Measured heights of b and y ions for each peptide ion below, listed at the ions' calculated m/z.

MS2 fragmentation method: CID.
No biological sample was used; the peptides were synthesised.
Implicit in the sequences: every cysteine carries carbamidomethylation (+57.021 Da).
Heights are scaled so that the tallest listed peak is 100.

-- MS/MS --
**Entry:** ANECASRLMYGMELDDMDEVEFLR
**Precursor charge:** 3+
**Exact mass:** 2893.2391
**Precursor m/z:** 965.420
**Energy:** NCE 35
288.203 ... 6 <y2>,
315.130 ... 6 <b3>,
395.169 ... 8 <b7^2+>,
396.716 ... 9 <y6^2+>,
435.271 ... 40 <y3>,
451.711 ... 8 <b8^2+>,
454.230 ... 8 <y7^2+>,
475.161 ... 8 <b4>,
517.231 ... 9 <b9^2+>,
546.198 ... 21 <b5>,
564.314 ... 79 <y4>,
577.263 ... 8 <y9^2+>,
598.763 ... 11 <b10^2+>,
627.274 ... 26 <b11^2+>,
633.230 ... 8 <b6>,
634.777 ... 17 <y10^2+>,
663.382 ... 45 <y5>,
691.319 ... 15 <y11^2+>,
692.794 ... 26 <b12^2+>,
755.840 ... 17 <y12^2+>,
757.315 ... 77 <b13^2+>,
789.331 ... 47 <b7>,
792.425 ... 45 <y6>,
813.857 ... 34 <b14^2+>,
821.360 ... 11 <y13^2+>,
849.871 ... 32 <y14^2+>,
871.371 ... 53 <b15^2+>,
902.415 ... 66 <b8>,
907.452 ... 100 <y7>,
928.884 ... 70 <b16^2+>,
931.403 ... 60 <y15^2+>,
994.404 ... 36 <b17^2+>,
996.923 ... 19 <y16^2+>,
1033.455 ... 77 <b9>,
1038.492 ... 51 <y8>,
1051.918 ... 23 <b18^2+>,
1053.465 ... 25 <y17^2+>,
1116.439 ... 47 <b19^2+>,
1131.516 ... 13 <y18^2+>,
1153.519 ... 53 <y9>,
1165.973 ... 57 <b20^2+>,
1175.032 ... 17 <y19^2+>,
1196.519 ... 66 <b10>,
1210.550 ... 19 <y20^2+>,
1230.495 ... 100 <b21^2+>,
1253.540 ... 25 <b11>,
1268.546 ... 100 <y10>,
1290.566 ... 19 <y21^2+>,
1304.029 ... 49 <b22^2+>,
1355.087 ... 11 <y22^2+>,
1360.571 ... 68 <b23^2+>,
1381.630 ... 45 <y11>,
1384.581 ... 30 <b12>,
1412.108 ... 6 <y23^2+>,
1510.673 ... 34 <y12>,
1513.623 ... 9 <b13>,
1641.714 ... 6 <y13>,
1698.735 ... 11 <y14>

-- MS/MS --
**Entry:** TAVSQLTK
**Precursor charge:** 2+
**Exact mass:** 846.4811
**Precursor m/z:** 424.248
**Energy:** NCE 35
147.113 ... 3 <y1>,
173.092 ... 38 <b2>,
248.160 ... 4 <y2>,
272.160 ... 13 <b3>,
338.205 ... 8 <y6^2+>,
359.193 ... 2 <b4>,
361.245 ... 2 <y3>,
373.724 ... 2 <y7^2+>,
489.303 ... 4 <y4>,
576.335 ... 43 <y5>,
600.335 ... 3 <b6>,
675.404 ... 100 <y6>,
701.383 ... 4 <b7>,
746.441 ... 3 <y7>

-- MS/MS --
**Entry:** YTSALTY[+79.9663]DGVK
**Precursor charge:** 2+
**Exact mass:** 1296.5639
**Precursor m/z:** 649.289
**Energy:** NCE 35
246.181 ... 3 <y2>,
265.118 ... 15 <b2>,
303.203 ... 5 <y3>,
352.150 ... 2 <b3>,
418.230 ... 4 <y4>,
423.187 ... 10 <b4>,
438.199 ... 6 <y7^2+>,
473.718 ... 3 <y8^2+>,
517.234 ... 24 <y9^2+>,
536.271 ... 22 <b5>,
567.758 ... 7 <y10^2+>,
637.319 ... 7 <b6>,
661.259 ... 32 <y5>,
762.307 ... 100 <y6>,
875.391 ... 60 <y7>,
946.428 ... 20 <y8>,
995.376 ... 5 <b8>,
1033.460 ... 75 <y9>,
1052.397 ... 13 <b9>,
1134.508 ... 4 <y10>,
1151.466 ... 8 <b10>

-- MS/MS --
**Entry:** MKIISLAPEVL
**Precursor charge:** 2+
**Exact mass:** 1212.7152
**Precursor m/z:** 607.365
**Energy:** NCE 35
231.170 ... 4 <y2>,
260.143 ... 4 <b2>,
343.717 ... 1 <b6^2+>,
360.213 ... 1 <y3>,
373.227 ... 4 <b3>,
427.762 ... 2 <b8^2+>,
457.266 ... 75 <y4>,
486.311 ... 37 <b4>,
492.283 ... 16 <b9^2+>,
528.303 ... 83 <y5>,
541.818 ... 100 <b10^2+>,
573.343 ... 11 <b5>,
641.387 ... 6 <y6>,
686.427 ... 56 <b6>,
728.419 ... 33 <y7>,
757.464 ... 69 <b7>,
841.503 ... 5 <y8>,
854.517 ... 4 <b8>,
954.587 ... 16 <y9>,
983.559 ... 19 <b9>,
1082.682 ... 13 <y10>

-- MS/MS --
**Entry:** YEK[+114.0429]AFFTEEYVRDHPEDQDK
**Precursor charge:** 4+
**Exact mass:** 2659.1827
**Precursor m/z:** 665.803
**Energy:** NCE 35
262.140 ... 2 <y2>,
268.129 ... 1 <b3^2+>,
293.113 ... 13 <b2>,
317.638 ... 1 <y5^2+>,
328.474 ... 1 <y8^3+>,
366.164 ... 43 <y6^2+>,
377.182 ... 2 <b5^2+>,
380.507 ... 1 <y9^3+>,
390.198 ... 15 <y3>,
413.530 ... 2 <y10^3+>,
434.693 ... 5 <y7^2+>,
467.885 ... 5 <y11^3+>,
492.207 ... 4 <y8^2+>,
501.240 ... 4 <b7^2+>,
505.225 ... 19 <y4>,
510.899 ... 14 <y12^3+>,
535.251 ... 34 <b3>,
553.913 ... 12 <y13^3+>,
559.935 ... 4 <b12^3+>,
565.761 ... 5 <b8^2+>,
570.257 ... 10 <y9^2+>,
587.596 ... 28 <y14^3+>,
598.277 ... 9 <b13^3+>,
606.288 ... 14 <b4>,
619.792 ... 15 <y10^2+>,
630.283 ... 13 <b9^2+>,
634.268 ... 30 <y5>,
636.618 ... 23 <y15^3+>,
643.964 ... 21 <b14^3+>,
676.315 ... 2 <b15^3+>,
685.641 ... 28 <y16^3+>,
701.323 ... 25 <y11^2+>,
709.320 ... 100 <y17^3+>,
719.329 ... 11 <b16^3+>,
731.321 ... 29 <y6>,
753.357 ... 15 <b5>,
757.671 ... 29 <b17^3+>,
761.348 ... 4 <b11^2+>,
765.845 ... 31 <y12^2+>,
790.033 ... 100 <y18^3+>,
800.357 ... 10 <b18^3+>,
830.366 ... 36 <y13^2+>,
833.047 ... 16 <y19^3+>,
839.399 ... 34 <b12^2+>,
868.380 ... 19 <y7>,
880.890 ... 22 <y14^2+>,
896.912 ... 5 <b13^2+>,
900.425 ... 10 <b6>,
954.424 ... 29 <y15^2+>,
965.442 ... 44 <b14^2+>,
983.406 ... 3 <y8>,
1001.473 ... 3 <b7>,
1013.968 ... 1 <b15^2+>,
1027.958 ... 20 <y16^2+>,
1063.477 ... 9 <y17^2+>,
1078.490 ... 1 <b16^2+>,
1130.515 ... 3 <b8>,
1184.546 ... 2 <y18^2+>,
1259.558 ... 2 <b9>

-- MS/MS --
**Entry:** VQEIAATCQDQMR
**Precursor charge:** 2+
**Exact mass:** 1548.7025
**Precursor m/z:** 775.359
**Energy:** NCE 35
357.177 ... 21 <b3>,
434.218 ... 10 <y3>,
470.261 ... 17 <b4>,
540.732 ... 7 <y9^2+>,
541.298 ... 14 <b5>,
549.245 ... 24 <y4>,
597.274 ... 3 <y10^2+>,
612.335 ... 21 <b6>,
661.795 ... 100 <y11^2+>,
677.304 ... 17 <y5>,
713.383 ... 17 <b7>,
725.824 ... 7 <y12^2+>,
837.334 ... 41 <y6>,
873.413 ... 7 <b8>,
938.382 ... 66 <y7>,
1001.472 ... 7 <b9>,
1009.419 ... 59 <y8>,
1080.456 ... 59 <y9>,
1116.499 ... 7 <b10>,
1193.540 ... 21 <y10>,
1244.558 ... 3 <b11>,
1322.583 ... 21 <y11>,
1375.598 ... 7 <b12>

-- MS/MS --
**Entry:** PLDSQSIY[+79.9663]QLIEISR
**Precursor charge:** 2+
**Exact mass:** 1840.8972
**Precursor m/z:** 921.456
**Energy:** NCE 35
262.151 ... 5 <y2>,
326.171 ... 17 <b3>,
375.235 ... 17 <y3>,
413.203 ... 6 <b4>,
429.756 ... 2 <y7^2+>,
504.278 ... 58 <y4>,
541.262 ... 18 <b5>,
617.362 ... 32 <y5>,
628.294 ... 5 <b6>,
715.358 ... 1 <y11^2+>,
730.446 ... 17 <y6>,
741.378 ... 6 <b7>,
758.874 ... 4 <y12^2+>,
816.387 ... 3 <y13^2+>,
858.504 ... 22 <y7>,
872.930 ... 21 <y14^2+>,
984.407 ... 7 <b8>,
1101.534 ... 69 <y8>,
1112.466 ... 8 <b9>,
1214.618 ... 26 <y9>,
1225.550 ... 17 <b10>,
1301.650 ... 100 <y10>,
1338.634 ... 28 <b11>,
1429.709 ... 1 <y11>,
1467.677 ... 17 <b12>,
1516.741 ... 21 <y12>,
1580.761 ... 15 <b13>,
1631.768 ... 13 <y13>,
1667.793 ... 3 <b14>

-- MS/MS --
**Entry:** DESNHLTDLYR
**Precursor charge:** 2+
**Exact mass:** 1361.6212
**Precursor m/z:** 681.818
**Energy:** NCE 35
245.077 ... 6 <b2>,
332.109 ... 2 <b3>,
338.182 ... 9 <y2>,
348.651 ... 2 <b6^2+>,
446.152 ... 3 <b4>,
451.266 ... 79 <y3>,
456.688 ... 1 <b8^2+>,
459.246 ... 24 <y7^2+>,
516.267 ... 14 <y8^2+>,
559.783 ... 67 <y9^2+>,
566.293 ... 25 <y4>,
583.211 ... 47 <b5>,
594.762 ... 1 <b10^2+>,
624.304 ... 57 <y10^2+>,
667.341 ... 83 <y5>,
696.295 ... 31 <b6>,
780.425 ... 100 <y6>,
797.342 ... 10 <b7>,
912.369 ... 60 <b8>,
917.484 ... 39 <y7>,
1025.453 ... 13 <b9>,
1031.527 ... 6 <y8>,
1118.559 ... 8 <y9>,
1188.517 ... 13 <b10>

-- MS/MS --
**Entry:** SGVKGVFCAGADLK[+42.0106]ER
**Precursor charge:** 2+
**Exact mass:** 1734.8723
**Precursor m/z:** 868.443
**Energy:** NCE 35
304.162 ... 2 <y2>,
372.224 ... 8 <b4>,
418.210 ... 1 <b8^2+>,
429.246 ... 10 <b5>,
453.729 ... 1 <b9^2+>,
474.267 ... 12 <y3>,
482.239 ... 2 <b10^2+>,
517.758 ... 3 <b11^2+>,
528.314 ... 29 <b6>,
531.256 ... 3 <y9^2+>,
575.271 ... 2 <b12^2+>,
587.351 ... 50 <y4>,
604.790 ... 3 <y10^2+>,
654.324 ... 2 <y11^2+>,
675.382 ... 20 <b7>,
682.835 ... 5 <y12^2+>,
702.378 ... 17 <y5>,
716.866 ... 3 <b14^2+>,
746.882 ... 88 <y13^2+>,
773.415 ... 10 <y6>,
781.388 ... 7 <b15^2+>,
796.417 ... 7 <y14^2+>,
824.927 ... 14 <y15^2+>,
830.437 ... 54 <y7>,
835.413 ... 18 <b8>,
901.474 ... 33 <y8>,
906.450 ... 20 <b9>,
963.472 ... 4 <b10>,
1034.509 ... 9 <b11>,
1061.504 ... 53 <y9>,
1149.536 ... 26 <b12>,
1208.573 ... 100 <y10>,
1262.620 ... 9 <b13>,
1307.641 ... 16 <y11>,
1364.663 ... 67 <y12>,
1432.725 ... 4 <b14>,
1492.758 ... 3 <y13>,
1561.768 ... 7 <b15>,
1591.826 ... 2 <y14>

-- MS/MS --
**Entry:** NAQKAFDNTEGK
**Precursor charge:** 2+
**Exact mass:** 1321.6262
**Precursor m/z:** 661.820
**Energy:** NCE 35
204.134 ... 9 <y2>,
314.146 ... 18 <b3>,
330.677 ... 2 <b6^2+>,
332.151 ... 2 <y6^2+>,
333.177 ... 6 <y3>,
388.190 ... 3 <b7^2+>,
405.685 ... 3 <y7^2+>,
434.225 ... 6 <y4>,
441.204 ... 5 <y8^2+>,
442.241 ... 10 <b4>,
445.212 ... 6 <b8^2+>,
495.736 ... 13 <b9^2+>,
505.251 ... 10 <y9^2+>,
513.278 ... 16 <b5>,
548.267 ... 81 <y5>,
560.257 ... 43 <b10^2+>,
569.280 ... 13 <y10^2+>,
588.768 ... 8 <b11^2+>,
604.799 ... 31 <y11^2+>,
775.373 ... 60 <b7>,
810.363 ... 52 <y7>,
881.400 ... 100 <y8>,
889.416 ... 5 <b8>,
990.464 ... 6 <b9>,
1009.495 ... 57 <y9>,
1119.506 ... 24 <b10>,
1137.553 ... 8 <y10>,
1176.528 ... 12 <b11>

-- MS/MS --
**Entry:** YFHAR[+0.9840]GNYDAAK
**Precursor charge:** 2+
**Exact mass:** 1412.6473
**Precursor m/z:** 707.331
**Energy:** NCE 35
218.150 ... 1 <y2>,
289.187 ... 9 <y3>,
311.139 ... 1 <b2>,
404.214 ... 4 <y4>,
448.198 ... 26 <b3>,
519.235 ... 21 <b4>,
552.265 ... 68 <y10^2+>,
563.241 ... 1 <b9^2+>,
567.277 ... 3 <y5>,
598.760 ... 3 <b10^2+>,
625.799 ... 6 <y11^2+>,
634.278 ... 14 <b11^2+>,
676.320 ... 12 <b5>,
681.320 ... 11 <y6>,
733.342 ... 1 <b6>,
738.342 ... 100 <y7>,
847.385 ... 1 <b7>,
895.427 ... 13 <y8>,
966.464 ... 23 <y9>,
1010.448 ... 2 <b8>,
1103.523 ... 5 <y10>,
1125.475 ... 9 <b9>,
1196.512 ... 4 <b10>,
1250.591 ... 2 <y11>,
1267.549 ... 7 <b11>

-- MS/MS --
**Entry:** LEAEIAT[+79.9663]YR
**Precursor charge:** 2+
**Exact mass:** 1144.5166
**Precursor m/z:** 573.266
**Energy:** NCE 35
175.119 ... 5 <y1>,
243.134 ... 51 <b2>,
314.171 ... 23 <b3>,
338.182 ... 30 <y2>,
352.162 ... 1 <y5^2+>,
416.684 ... 2 <y6^2+>,
443.214 ... 33 <b4>,
452.202 ... 12 <y7^2+>,
516.724 ... 5 <y8^2+>,
519.196 ... 31 <y3>,
556.298 ... 59 <b5>,
590.233 ... 67 <y4>,
627.335 ... 18 <b6>,
703.317 ... 48 <y5>,
808.349 ... 2 <b7>,
832.360 ... 15 <y6>,
903.397 ... 100 <y7>,
971.412 ... 5 <b8>,
1032.440 ... 2 <y8>

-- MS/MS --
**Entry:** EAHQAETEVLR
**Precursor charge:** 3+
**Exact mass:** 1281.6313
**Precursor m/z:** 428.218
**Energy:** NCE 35
175.119 ... 14 <y1>,
288.203 ... 43 <y2>,
309.184 ... 57 <y5^2+>,
333.646 ... 14 <b6^2+>,
387.271 ... 100 <y3>,
448.691 ... 14 <b8^2+>,
516.314 ... 57 <y4>,
577.302 ... 100 <y10^2+>,
617.362 ... 57 <y5>